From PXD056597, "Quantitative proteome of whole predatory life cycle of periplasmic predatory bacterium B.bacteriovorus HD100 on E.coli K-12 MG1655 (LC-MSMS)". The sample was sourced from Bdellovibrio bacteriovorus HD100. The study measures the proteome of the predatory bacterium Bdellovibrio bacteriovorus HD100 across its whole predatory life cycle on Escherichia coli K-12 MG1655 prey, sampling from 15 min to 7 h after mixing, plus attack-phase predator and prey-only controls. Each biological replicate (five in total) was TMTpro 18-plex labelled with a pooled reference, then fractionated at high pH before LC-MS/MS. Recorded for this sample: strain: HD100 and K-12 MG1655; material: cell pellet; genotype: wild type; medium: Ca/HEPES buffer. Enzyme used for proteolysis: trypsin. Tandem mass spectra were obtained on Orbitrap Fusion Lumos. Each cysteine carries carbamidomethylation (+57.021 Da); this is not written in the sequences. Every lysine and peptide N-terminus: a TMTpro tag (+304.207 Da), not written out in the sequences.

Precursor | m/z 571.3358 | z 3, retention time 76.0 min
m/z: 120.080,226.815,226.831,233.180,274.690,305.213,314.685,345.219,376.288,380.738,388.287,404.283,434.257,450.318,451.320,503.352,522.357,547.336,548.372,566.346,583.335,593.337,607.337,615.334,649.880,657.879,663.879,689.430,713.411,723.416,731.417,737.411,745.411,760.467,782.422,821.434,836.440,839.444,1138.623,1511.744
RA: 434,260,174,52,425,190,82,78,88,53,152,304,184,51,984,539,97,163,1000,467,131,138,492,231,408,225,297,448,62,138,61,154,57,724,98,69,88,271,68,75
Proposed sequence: VVWAIGSEDK
Posterior probability: 99%
Elemental formula: C66[13C]14H128N14[15N]4O22
Intensity explained: 42%
Bond coverage: 8 of 9
Stretches of unproven order: S7-E8
Peaks accounted for:
* 451.320 = y1
* 760.467 = b4
* 503.352 = b2
* 566.346 = y2
* 689.430 = b3
* 404.283 = b1
* 839.444 = y5
* 305.213 = whole tag
* 782.422 = y4
* 376.288 = a1
* 821.434 = y5-H2O